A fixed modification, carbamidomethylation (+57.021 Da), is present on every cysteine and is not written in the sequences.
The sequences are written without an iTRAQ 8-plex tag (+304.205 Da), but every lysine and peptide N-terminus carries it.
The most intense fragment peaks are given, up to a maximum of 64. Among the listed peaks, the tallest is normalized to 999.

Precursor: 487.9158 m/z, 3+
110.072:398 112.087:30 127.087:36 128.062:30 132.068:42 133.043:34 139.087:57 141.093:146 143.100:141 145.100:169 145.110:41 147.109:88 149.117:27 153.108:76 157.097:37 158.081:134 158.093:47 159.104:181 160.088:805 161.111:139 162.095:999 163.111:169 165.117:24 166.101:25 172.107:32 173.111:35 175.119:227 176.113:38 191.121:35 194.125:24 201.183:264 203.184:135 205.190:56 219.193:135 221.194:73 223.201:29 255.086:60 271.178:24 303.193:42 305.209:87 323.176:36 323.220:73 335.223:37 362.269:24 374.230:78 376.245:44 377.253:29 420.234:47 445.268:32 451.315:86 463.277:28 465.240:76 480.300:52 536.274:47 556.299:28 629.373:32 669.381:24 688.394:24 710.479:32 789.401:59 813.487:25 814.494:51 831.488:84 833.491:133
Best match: CAHCNQVIR
Est. probability: 70%
Alternative assignments: something else [30%]
Explained peaks: 110.072 imm(H) | 112.087 imm(R-NH3) | 133.043 imm(C(cam)) | 158.093 y1-NH3 | 175.119 y1 | 271.178 y2-NH3 | 465.240 b1 | 536.274 b2 | 629.373 y5 | 789.401 y6

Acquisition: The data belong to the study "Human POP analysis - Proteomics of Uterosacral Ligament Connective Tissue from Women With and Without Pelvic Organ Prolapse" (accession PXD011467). Species of origin: Homo sapiens. The study looks for proteins that differ in uterosacral ligament connective tissue between women with pelvic organ prolapse and control women. Tissue from four prolapse patients and four controls was labelled with iTRAQ, and the labelled samples were pooled and analysed together; candidates were checked by western blot. The sample: material: uterosacral ligament connective tissue. Cleavage enzyme: trypsin. The experiment used Q Exactive as its mass spectrometer.